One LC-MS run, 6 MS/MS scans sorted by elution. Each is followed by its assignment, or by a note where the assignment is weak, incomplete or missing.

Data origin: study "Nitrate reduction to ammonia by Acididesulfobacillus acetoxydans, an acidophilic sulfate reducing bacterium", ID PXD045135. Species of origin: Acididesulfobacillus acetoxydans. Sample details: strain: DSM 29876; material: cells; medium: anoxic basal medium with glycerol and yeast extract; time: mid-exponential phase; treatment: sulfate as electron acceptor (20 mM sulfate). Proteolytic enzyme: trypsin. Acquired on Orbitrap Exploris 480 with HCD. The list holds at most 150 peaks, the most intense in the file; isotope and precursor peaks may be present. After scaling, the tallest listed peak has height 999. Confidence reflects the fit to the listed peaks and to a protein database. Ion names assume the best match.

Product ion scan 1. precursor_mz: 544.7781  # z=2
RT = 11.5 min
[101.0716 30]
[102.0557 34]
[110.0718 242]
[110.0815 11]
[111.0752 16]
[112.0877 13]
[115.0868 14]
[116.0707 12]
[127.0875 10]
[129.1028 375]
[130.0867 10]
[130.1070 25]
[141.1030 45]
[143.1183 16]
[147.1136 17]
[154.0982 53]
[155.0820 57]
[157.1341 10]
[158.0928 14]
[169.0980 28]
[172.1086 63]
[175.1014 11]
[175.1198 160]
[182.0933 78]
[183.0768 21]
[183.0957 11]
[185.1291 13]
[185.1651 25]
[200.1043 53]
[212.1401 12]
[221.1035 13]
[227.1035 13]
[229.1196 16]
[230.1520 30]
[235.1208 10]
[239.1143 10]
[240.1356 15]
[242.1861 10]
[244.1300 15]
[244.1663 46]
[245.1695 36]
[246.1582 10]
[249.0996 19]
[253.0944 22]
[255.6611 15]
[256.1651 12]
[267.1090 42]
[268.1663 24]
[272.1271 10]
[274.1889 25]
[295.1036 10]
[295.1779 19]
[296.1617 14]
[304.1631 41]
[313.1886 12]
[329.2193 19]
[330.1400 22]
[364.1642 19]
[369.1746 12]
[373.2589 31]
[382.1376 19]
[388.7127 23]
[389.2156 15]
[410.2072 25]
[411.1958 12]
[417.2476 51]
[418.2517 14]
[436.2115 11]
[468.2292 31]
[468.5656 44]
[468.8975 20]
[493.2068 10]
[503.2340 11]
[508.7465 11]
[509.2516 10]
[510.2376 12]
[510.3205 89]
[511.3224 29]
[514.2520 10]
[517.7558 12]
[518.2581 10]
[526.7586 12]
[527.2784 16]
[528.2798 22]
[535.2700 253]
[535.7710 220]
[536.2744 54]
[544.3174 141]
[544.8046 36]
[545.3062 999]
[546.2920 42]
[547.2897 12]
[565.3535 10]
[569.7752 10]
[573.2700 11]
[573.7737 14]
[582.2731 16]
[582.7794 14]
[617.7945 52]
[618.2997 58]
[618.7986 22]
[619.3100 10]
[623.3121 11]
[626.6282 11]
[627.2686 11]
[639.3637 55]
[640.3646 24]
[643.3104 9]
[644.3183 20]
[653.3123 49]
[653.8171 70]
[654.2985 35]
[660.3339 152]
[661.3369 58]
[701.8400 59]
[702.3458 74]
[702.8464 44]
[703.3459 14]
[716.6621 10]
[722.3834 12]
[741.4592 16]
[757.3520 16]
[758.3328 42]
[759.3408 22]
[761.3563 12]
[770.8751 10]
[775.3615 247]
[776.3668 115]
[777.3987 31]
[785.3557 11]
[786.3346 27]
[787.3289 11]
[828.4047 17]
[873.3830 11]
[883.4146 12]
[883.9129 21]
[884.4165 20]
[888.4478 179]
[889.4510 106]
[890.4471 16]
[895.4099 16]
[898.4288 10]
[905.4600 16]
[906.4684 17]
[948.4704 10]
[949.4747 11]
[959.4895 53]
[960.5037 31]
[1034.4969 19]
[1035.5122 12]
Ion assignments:
175.12 y1
304.16 y2
417.25 y3
660.33 y5
775.36 y6
888.45 y7
959.49 y8
200.10 b2
313.19 b3
158.09 y1-NH3
528.28 y4-H2O
643.31 y5-NH3
757.35 y6-H2O
758.33 y6-NH3
436.21 y7-NH3 2+
182.09 b2-H2O
183.08 b2-NH3
295.18 b3-H2O
296.16 b3-NH3
410.21 b4-H2O
101.07 a1
172.11 a2
535.27 prec-H2O 2+
102.06 immonium E
112.09 immonium R-NH3
183.10 b2-H2O isotope
418.25 y3 isotope
535.77 prec-H2O 2+ isotope
536.27 prec-H2O 2+ 2nd isotope
644.32 y5-NH3 isotope
661.34 y5 isotope
759.34 y6-NH3 isotope
776.37 y6 isotope
889.45 y7 isotope
890.45 y7 2nd isotope
Best candidate: QAIDNEIER picked at isotope +1 (99%)
Bond coverage: 7 of 8

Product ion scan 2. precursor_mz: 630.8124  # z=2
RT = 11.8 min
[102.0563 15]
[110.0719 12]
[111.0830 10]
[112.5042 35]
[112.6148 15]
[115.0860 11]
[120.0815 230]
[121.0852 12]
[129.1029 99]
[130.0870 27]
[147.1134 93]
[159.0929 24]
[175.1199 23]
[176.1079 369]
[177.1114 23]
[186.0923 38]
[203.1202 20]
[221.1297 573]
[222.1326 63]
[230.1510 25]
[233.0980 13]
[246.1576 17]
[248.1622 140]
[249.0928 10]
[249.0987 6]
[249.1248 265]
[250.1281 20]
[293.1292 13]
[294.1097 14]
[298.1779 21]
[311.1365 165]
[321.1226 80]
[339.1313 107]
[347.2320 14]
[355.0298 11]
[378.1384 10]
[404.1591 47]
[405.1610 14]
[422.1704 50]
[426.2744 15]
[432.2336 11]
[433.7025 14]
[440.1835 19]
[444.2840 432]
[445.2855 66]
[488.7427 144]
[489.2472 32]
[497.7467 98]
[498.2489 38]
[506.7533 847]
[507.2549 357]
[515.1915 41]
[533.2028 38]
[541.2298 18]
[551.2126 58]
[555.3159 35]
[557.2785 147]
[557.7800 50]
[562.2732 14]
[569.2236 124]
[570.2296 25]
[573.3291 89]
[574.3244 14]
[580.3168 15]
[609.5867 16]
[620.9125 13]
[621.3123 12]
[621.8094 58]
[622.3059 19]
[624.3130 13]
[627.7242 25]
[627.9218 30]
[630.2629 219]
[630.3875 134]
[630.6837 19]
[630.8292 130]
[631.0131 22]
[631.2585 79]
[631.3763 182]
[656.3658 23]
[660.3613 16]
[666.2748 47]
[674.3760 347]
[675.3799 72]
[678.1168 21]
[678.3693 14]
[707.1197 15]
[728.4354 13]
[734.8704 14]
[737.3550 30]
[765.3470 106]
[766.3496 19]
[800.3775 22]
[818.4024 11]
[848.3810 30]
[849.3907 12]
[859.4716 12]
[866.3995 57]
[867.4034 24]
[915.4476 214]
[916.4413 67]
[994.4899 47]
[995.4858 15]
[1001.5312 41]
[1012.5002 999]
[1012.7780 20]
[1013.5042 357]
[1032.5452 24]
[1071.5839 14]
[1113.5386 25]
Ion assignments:
147.11 y1
248.16 y2
347.23 y3
444.28 y4
573.33 y5
674.38 y6
915.45 y9
1012.50 y10
506.75 y10 2+
1113.54 y11
557.28 y11 2+
249.12 b2
129.10 y1-H2O
130.09 y1-NH3
230.15 y2-H2O
426.27 y4-H2O
555.32 y5-H2O
656.37 y6-H2O
994.49 y10-H2O
497.75 y10-H2O 2+
221.13 a2
621.81 prec-H2O 2+
298.18 int(PVT)
339.13 int(PN[Ammonia-loss]GS)
440.18 int(PN[Ammonia-loss]GST)
569.22 int(PN[Ammonia-loss]GSTE)
102.06 immonium E
120.08 immonium F
121.09 immonium F isotope
222.13 a2 isotope
250.13 b2 isotope
445.29 y4 isotope
498.25 y10-H2O 2+ isotope
507.25 y10 2+ isotope
557.78 y11 2+ isotope
570.23 int(PN[Ammonia-loss]GSTE) isotope
622.31 prec-H2O 2+ isotope
675.38 y6 isotope
995.49 y10-H2O isotope
1013.50 y10 isotope
Best candidate: FTPN[Ammonia-loss]GSTEPVTK (70%)

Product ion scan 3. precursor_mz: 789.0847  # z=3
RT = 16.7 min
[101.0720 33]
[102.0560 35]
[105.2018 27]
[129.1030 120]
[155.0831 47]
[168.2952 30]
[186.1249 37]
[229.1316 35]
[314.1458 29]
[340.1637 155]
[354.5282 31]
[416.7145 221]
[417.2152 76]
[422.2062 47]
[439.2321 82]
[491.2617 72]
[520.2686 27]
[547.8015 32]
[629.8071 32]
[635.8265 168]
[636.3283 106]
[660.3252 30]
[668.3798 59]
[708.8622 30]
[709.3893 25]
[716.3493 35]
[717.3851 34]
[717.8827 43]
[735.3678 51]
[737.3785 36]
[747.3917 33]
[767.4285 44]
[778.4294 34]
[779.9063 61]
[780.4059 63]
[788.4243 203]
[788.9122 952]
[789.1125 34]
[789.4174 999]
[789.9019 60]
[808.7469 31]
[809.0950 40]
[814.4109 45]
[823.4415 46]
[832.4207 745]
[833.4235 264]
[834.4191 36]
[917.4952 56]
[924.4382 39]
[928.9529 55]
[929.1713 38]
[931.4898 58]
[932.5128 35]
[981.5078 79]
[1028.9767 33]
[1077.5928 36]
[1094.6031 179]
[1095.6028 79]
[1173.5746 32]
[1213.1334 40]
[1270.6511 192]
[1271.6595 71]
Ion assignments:
520.27 y6
735.37 y9
832.42 y10
416.71 y10 2+
931.49 y11
1173.57 y14
1270.65 y15
635.83 y15 2+
668.38 b8
981.51 b11
491.26 b11 2+
1094.60 b12
547.80 b12 2+
717.39 b16 2+
129.10 y1-H2O
186.12 y2-H2O
660.33 y8-H2O
814.41 y10-H2O
778.43 b9-H2O
708.86 b16-NH3 2+
155.08 int(GP)
314.15 int(QAN)
340.16 int(PGGQ)
439.23 int(PGGQV)
101.07 immonium Q
417.22 y10 2+ isotope
636.33 y15 2+ isotope
717.88 b16 2+ isotope
833.42 y10 isotope
1095.60 b12 isotope
1271.66 y15 isotope
Best candidate: SAGKGPGLQANLPGGQVPGGTAASSGK picked at isotope +1 (90%)
Bond coverage: 8 of 26

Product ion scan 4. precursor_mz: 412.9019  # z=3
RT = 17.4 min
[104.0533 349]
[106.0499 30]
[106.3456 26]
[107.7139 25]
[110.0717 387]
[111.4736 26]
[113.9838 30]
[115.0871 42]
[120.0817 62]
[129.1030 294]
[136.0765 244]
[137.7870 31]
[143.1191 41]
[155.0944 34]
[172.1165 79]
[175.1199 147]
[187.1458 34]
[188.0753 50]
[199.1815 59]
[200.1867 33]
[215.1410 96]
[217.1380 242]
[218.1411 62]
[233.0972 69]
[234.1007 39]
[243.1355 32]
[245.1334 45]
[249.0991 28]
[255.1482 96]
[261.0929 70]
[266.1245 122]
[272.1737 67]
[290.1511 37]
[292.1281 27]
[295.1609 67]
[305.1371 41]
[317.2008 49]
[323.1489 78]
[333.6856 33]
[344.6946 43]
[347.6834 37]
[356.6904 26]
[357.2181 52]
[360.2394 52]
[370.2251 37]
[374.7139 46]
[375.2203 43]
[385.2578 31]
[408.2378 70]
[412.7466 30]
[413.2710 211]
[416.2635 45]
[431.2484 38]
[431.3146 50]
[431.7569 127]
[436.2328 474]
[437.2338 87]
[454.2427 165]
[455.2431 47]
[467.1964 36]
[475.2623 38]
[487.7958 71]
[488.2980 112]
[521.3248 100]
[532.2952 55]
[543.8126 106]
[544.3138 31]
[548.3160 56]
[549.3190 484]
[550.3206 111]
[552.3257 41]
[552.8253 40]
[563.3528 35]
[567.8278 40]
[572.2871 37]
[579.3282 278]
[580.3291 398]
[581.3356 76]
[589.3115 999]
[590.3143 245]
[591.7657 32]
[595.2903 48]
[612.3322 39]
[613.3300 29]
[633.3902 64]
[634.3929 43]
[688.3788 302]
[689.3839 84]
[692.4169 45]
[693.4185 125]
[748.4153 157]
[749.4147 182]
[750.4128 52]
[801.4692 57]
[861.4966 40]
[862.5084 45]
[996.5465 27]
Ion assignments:
175.12 y1
272.17 y2
589.31 y5
295.16 y5 2+
688.38 y6
344.69 y6 2+
801.47 y7
266.12 b2
323.15 b3
436.23 b4
549.32 b5
255.15 y2-NH3
408.24 y4-H2O
572.29 y5-NH3
249.10 b2-NH3
305.14 b3-H2O
532.30 b5-NH3
521.32 a5
110.07 immonium H
136.08 immonium Y
437.23 b4 isotope
550.32 b5 isotope
590.31 y5 isotope
689.38 y6 isotope
Best candidate: HQGLLVYT[Dehydrated]APR (85%)
Bond coverage: 7 of 10

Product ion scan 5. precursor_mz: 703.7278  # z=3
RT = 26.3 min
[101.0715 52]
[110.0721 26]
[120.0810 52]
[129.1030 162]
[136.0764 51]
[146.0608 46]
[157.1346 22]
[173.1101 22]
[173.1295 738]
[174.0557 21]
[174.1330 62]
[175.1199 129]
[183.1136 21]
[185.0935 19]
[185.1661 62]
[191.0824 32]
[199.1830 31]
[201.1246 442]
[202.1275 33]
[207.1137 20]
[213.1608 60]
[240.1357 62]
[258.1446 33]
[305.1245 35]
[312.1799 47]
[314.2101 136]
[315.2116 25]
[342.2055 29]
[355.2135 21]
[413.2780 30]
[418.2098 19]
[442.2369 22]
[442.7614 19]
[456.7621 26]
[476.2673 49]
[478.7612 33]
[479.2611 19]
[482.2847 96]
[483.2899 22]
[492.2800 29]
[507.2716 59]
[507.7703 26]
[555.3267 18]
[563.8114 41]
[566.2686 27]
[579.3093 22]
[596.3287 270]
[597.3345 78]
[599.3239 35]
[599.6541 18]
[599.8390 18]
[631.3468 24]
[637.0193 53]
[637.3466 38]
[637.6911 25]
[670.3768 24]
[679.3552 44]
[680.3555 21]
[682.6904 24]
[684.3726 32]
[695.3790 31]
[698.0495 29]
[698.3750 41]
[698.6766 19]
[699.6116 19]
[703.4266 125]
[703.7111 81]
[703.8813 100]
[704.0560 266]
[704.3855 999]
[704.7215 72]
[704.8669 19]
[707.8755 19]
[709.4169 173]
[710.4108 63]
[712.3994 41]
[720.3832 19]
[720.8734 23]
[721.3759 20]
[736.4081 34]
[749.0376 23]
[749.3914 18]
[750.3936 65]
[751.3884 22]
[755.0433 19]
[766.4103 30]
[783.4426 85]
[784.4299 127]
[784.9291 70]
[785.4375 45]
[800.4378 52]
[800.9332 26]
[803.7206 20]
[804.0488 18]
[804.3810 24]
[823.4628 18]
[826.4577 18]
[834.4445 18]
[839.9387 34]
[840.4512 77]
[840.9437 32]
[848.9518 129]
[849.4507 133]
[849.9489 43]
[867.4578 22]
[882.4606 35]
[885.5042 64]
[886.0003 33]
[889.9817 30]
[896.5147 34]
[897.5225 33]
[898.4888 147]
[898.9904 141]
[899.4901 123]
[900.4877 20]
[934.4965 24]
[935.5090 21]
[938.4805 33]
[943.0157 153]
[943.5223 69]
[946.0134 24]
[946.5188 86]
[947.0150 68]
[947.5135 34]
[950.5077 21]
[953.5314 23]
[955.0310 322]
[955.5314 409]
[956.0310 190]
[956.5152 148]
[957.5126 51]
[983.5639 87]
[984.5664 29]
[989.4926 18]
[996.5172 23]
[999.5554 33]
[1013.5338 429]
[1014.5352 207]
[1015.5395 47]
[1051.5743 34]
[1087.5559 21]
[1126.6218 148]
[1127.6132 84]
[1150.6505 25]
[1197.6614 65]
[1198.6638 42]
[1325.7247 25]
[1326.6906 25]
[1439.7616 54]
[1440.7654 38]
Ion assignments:
175.12 y1
312.18 y2
482.28 y4
596.33 y5
709.42 y6
355.21 y6 2+
956.52 y8
478.76 y8 2+
1013.53 y9
507.27 y9 2+
1126.62 y10
563.81 y10 2+
1197.66 y11
599.32 y11 2+
1325.72 y12
1439.76 y13
720.38 y13 2+
784.43 y14 2+
848.95 y15 2+
898.49 y16 2+
955.03 y17 2+
637.02 y17 3+
201.12 b2
314.21 b3
413.28 b4
456.76 b8 2+
983.56 b9
492.28 b9 2+
579.31 y5-NH3
882.46 y7-NH3
996.52 y9-NH3
839.94 y15-H2O 2+
840.45 y15-NH3 2+
889.98 y16-NH3 2+
946.01 y17-H2O 2+
946.52 y17-NH3 2+
183.11 b2-H2O
834.44 b16-NH3 2+
173.13 a2
698.05 prec-NH3 3+
185.17 int(VL-CO)
213.16 int(VL)
240.14 int(EK-H2O)
258.14 int(EK)
305.12 int(GGW[Trp->Kynurenin])
342.21 int(LVE)
418.21 int(W[Trp->Kynurenin]LN)
101.07 immonium Q
110.07 immonium H
174.13 a2 isotope
202.13 b2 isotope
315.21 b3 isotope
479.26 y8 2+ isotope
483.29 y4 isotope
507.77 y9 2+ isotope
597.33 y5 isotope
784.93 y14 2+ isotope
785.44 y14 2+ 2nd isotope
849.45 y15 2+ isotope
849.95 y15 2+ 2nd isotope
898.99 y16 2+ isotope
899.49 y16 2+ 2nd isotope
947.02 y17-NH3 2+ isotope
947.51 y17-NH3 2+ 2nd isotope
955.53 y17 2+ isotope
956.03 y17 2+ 2nd isotope
957.51 y8 isotope
984.57 b9 isotope
1014.54 y9 isotope
1015.54 y9 2nd isotope
1198.66 y11 isotope
1440.77 y13 isotope
Best candidate: TVLVEKNQALGGW[Trp->Kynurenin]LNGLHR (90%)
Bond coverage: 15 of 18

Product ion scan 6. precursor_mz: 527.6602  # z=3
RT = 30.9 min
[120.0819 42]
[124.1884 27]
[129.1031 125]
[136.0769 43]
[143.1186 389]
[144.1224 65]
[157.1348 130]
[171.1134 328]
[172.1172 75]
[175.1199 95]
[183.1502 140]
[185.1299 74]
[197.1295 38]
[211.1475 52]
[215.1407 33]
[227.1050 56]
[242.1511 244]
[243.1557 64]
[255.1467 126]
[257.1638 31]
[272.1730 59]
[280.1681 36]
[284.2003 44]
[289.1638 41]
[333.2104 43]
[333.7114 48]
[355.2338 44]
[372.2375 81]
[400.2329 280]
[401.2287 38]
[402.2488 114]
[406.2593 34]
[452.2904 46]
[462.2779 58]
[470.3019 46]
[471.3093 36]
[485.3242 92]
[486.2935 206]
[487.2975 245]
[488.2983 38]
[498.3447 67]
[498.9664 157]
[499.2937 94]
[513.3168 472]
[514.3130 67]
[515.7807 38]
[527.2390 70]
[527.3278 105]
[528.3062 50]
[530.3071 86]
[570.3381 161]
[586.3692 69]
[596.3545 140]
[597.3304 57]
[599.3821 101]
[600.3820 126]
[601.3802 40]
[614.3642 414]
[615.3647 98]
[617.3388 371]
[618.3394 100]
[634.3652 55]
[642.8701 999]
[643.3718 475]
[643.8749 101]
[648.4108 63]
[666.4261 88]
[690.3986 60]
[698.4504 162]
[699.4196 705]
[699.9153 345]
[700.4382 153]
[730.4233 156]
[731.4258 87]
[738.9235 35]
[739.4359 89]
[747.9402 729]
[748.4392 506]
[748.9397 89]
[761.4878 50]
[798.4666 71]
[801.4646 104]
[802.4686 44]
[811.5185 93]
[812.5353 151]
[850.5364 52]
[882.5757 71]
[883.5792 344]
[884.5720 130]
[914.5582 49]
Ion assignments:
175.12 y1
289.16 y2
402.25 y3
530.31 y4
617.34 y5
730.42 y6
801.46 y7
401.23 y7 2+
914.56 y8
470.30 b4
666.43 b6
333.71 b6 2+
850.54 b8
452.29 b4-H2O
648.41 b6-H2O
761.49 b7-H2O
215.14 a2
527.33 prec 3+
618.34 y5 isotope
731.43 y6 isotope
802.47 y7 isotope
Best candidate: ELKVPVLALSQLNR picked at isotope +1 (99%)
Bond coverage: 9 of 13